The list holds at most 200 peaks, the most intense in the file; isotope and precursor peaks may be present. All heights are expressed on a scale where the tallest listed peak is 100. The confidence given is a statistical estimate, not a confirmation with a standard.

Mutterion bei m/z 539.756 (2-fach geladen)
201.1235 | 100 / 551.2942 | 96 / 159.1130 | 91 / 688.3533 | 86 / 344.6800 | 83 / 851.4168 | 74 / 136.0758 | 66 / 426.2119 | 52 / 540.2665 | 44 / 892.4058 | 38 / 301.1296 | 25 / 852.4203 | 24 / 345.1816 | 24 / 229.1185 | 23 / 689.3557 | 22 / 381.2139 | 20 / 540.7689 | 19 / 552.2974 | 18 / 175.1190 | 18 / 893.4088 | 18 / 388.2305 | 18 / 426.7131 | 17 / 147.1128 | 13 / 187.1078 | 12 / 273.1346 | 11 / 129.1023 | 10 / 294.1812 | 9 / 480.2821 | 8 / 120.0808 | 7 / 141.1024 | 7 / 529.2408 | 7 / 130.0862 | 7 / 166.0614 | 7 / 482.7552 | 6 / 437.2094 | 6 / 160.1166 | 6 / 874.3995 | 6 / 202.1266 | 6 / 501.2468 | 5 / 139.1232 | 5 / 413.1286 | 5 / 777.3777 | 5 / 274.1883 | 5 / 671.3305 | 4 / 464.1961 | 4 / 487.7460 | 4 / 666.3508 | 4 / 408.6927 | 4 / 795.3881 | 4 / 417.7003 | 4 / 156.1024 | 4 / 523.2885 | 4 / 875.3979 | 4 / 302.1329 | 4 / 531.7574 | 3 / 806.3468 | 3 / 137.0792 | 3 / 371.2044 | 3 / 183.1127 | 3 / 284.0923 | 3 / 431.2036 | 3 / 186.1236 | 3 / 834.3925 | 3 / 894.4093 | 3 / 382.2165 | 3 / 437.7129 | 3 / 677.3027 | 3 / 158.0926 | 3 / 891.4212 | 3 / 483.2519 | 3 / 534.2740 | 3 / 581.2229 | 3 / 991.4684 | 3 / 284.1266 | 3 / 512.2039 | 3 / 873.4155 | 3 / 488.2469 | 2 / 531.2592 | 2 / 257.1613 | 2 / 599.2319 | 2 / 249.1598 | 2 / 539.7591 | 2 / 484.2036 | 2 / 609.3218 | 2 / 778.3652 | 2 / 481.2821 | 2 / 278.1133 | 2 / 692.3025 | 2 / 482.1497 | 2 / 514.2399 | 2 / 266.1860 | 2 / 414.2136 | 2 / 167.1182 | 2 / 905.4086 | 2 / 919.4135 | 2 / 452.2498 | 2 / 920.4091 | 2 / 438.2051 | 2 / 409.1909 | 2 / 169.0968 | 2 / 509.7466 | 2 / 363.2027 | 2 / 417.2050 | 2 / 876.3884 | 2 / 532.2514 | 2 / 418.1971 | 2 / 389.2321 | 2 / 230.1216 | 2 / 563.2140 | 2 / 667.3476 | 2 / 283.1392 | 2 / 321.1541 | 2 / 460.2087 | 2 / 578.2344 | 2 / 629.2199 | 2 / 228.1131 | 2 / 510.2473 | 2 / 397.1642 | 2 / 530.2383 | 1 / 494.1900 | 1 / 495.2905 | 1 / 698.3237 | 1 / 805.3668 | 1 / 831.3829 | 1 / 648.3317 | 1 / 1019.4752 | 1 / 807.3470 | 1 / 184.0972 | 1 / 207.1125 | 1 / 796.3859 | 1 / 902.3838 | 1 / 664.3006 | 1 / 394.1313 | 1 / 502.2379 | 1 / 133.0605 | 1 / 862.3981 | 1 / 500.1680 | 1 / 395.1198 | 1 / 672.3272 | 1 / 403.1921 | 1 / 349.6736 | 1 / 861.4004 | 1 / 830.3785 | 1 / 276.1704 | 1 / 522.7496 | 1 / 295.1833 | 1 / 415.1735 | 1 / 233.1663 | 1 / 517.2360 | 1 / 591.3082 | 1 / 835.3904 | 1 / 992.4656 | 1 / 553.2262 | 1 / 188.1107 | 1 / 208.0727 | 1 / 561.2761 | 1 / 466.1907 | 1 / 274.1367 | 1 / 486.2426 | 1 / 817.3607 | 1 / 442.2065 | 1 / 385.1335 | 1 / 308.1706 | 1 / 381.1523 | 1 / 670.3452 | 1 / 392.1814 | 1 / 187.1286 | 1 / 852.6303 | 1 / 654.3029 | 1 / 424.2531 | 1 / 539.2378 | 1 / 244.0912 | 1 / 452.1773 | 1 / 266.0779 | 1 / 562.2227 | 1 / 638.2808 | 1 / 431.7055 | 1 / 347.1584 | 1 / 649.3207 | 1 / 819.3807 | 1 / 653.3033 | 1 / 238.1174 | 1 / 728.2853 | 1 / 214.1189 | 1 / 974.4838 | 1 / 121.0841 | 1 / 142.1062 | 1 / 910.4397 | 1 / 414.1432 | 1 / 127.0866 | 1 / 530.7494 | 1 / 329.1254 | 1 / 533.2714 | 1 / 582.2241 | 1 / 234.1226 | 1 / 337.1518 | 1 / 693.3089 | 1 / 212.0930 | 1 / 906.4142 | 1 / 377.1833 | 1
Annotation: immonium F 120.08, immonium F isotope 121.08, y1-H2O 129.10, y1-NH3 130.09, y1 147.11, a2 159.11, a2 isotope 160.12, b2-H2O 169.10, b2 187.11, b2 isotope 188.11, y2-H2O 276.17, b3 284.13, y2 294.18, y2 isotope 295.18, y3-H2O 363.20, y3 381.21, y3 isotope 382.22, internal N(-17.03)EGE 413.13, b5-H2O 452.18, y4 480.28, y4 isotope 481.28, precursor-H2O++ 530.75, precursor++ 539.76, b6-H2O 581.22, b6-H2O isotope 582.22, y5-H2O 591.31, b6 599.23, y5 609.32, y6-H2O 648.33, y6-NH3 649.32, y6 666.35, y7-H2O 777.38, y7-NH3 778.37, y7 795.39, y7 isotope 796.39, y8-H2O 874.40, y8-H2O isotope 875.40, y8 892.41, y8 isotope 893.41, y8 2nd isotope 894.41, y9 991.47, y9 isotope 992.47
Best candidate: SVN(-17.03)EGEVSFK (prob. 90%)
PTMs: ammonia loss on N3
Calculated monoisotopic mass: 1077.4979 Da
Bonds covered: 9 of 9
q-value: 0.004
Measured neutral mass: 1077.497 Da
Residues whose order the peaks leave open: none

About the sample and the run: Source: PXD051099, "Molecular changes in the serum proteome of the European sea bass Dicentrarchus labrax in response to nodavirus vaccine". Sample source (organism): Dicentrarchus labrax. The sample: material: blood serum. Proteins were subjected to digestion with trypsin. Instrument | Orbitrap Exploris 480.